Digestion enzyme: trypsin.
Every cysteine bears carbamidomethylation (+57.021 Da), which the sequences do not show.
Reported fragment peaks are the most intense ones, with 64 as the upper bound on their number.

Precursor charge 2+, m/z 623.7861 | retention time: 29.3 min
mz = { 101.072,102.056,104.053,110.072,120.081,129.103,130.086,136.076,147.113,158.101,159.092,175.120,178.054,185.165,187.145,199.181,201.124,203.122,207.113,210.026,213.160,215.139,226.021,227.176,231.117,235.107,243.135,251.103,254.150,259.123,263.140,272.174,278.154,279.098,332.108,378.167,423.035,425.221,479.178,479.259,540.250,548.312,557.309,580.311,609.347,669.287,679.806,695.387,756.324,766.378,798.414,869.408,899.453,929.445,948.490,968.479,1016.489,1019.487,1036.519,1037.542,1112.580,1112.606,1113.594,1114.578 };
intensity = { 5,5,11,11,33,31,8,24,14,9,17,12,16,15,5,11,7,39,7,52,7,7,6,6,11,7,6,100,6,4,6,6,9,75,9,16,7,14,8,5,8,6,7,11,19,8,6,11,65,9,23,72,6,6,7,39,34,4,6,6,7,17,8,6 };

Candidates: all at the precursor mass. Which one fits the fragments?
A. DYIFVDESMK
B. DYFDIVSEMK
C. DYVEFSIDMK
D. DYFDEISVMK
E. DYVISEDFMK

Answer: E (DYVISEDFMK).

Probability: 0.99
Interpreted peaks: 147.11 y1 | 278.15 y2 | 425.22 y3 | 540.25 y4 | 669.29 y5 | 756.32 y6 | 869.41 y7 | 968.48 y8 | 279.10 b2 | 378.17 b3 | 129.10 y1-H2O | 130.09 y1-NH3 | 251.10 a2 | 185.17 int VI-CO | 201.12 int IS | 213.16 int VI | 263.14 int YV | 332.11 int SED | 479.18 int SEDF | 102.06 imm(E) | 104.05 imm(M) | 120.08 imm(F) | 136.08 imm(Y)